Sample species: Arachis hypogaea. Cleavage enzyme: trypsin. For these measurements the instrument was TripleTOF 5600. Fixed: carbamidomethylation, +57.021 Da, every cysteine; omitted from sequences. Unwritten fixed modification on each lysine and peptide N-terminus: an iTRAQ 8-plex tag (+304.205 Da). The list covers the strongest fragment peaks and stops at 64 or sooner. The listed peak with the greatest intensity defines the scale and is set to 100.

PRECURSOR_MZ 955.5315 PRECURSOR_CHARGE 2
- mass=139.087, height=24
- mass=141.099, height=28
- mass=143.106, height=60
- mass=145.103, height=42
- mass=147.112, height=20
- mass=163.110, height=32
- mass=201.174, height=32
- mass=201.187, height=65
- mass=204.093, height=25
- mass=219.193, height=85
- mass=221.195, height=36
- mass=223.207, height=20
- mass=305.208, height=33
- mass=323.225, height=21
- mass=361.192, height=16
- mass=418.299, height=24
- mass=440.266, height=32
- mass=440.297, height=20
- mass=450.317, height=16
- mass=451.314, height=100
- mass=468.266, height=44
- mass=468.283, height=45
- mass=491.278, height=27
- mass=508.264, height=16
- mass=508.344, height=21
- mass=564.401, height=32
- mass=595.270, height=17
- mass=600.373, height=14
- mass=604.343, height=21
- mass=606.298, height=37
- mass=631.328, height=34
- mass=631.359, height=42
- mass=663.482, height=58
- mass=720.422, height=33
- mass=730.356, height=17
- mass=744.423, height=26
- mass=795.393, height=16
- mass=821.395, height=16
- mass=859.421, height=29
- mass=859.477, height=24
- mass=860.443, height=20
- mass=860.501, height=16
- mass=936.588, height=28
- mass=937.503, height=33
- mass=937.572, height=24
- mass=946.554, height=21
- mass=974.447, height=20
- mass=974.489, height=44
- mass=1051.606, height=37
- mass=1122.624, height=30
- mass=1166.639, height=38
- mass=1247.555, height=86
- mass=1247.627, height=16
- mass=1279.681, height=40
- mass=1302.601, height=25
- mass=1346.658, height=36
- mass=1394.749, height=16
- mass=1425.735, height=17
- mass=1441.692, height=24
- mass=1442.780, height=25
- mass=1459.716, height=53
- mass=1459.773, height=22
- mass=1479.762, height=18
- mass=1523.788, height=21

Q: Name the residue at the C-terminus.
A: K (lysine).

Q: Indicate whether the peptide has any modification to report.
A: No modification to report.

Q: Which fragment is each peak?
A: 451.314 y1+ | 564.401 y2+ | 663.482 y3+ | 1051.606 y7+ | 1166.639 y8+ | 1279.681 y9+ | 1442.780 y10+ | 468.283 b1+ | 631.328 b2+ | 744.423 b3+ | 974.489 b5+ | 1247.555 b8+ | 1346.658 b9+ | 1459.716 b10+ | 631.359 y9-H2O++ | 1425.735 y10-NH3+ | 1441.692 b10-H2O+

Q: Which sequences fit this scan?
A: YYLDDSADVIK
Confidence: 99%

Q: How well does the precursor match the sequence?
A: Theory gives m/z 955.5220; the error is then +10.0 ppm.

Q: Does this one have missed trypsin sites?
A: No site was missed.

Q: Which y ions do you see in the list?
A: y1, y2, y3, y7, y8, y9 and y10.